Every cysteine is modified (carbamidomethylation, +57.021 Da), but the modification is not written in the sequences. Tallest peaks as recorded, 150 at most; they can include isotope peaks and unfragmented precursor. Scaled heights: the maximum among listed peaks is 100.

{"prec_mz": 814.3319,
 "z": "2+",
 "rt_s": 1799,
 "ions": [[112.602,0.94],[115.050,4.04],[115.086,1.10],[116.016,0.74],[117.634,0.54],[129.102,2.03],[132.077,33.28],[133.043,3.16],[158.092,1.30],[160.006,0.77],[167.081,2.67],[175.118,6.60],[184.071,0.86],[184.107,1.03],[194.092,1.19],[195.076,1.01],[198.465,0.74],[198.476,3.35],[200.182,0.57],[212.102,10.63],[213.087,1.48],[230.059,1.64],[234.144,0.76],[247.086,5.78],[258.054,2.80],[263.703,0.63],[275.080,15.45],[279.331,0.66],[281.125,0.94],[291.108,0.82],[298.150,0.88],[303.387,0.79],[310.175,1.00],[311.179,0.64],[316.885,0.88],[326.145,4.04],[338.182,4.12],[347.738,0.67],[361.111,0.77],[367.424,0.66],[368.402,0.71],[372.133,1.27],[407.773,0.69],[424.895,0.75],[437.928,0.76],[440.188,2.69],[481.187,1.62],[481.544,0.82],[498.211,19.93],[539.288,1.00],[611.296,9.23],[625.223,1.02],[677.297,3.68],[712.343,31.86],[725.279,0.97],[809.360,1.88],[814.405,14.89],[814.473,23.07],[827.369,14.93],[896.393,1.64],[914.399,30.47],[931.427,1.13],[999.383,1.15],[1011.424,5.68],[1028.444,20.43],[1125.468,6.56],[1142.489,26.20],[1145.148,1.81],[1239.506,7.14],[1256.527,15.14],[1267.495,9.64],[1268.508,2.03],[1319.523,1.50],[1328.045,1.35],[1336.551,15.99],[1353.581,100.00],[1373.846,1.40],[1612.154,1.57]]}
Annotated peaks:
- Imm-C(cam), 133.043
- y1-NH3, 158.092
- y1, 175.118
- int PN-CO, 184.107
- int PN, 212.102
- a2, 247.086
- b2-NH3, 258.054
- b2, 275.080
- int PNN, 326.145
- y2, 338.182
- b3, 372.133
- int PNNN, 440.188
- y3-NH3, 481.187
- y3, 498.211
- y4, 611.296
- y11^2, 677.297
- y5, 712.343
- y6-H2O, 809.360
- y6, 827.369
- y7-H2O, 896.393
- y7, 914.399
- y8-NH3, 1011.424
- y8, 1028.444
- y9-NH3, 1125.468
- y9, 1142.489
- y10-NH3, 1239.506
- y10, 1256.527
- y11-NH3, 1336.551
- y11, 1353.581
Sequence: NCPNNNSDTLCYR (almost certain, 99%)
Modifications: only the fixed ones; Calculated monoisotopic mass: 1626.6515 Da; Bonds covered: 11 of 12; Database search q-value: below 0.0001; Protein: Putative cellular nucleic acid binding protein (A0A3Q0KTT1); Taxon: Schistosoma mansoni

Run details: Sample from Schistosoma mansoni. The sample: material: esophageal fragment of adult worm; time: adult, 45 days after mouse infection. The digestion used trypsin. Data were collected on Q Exactive HF.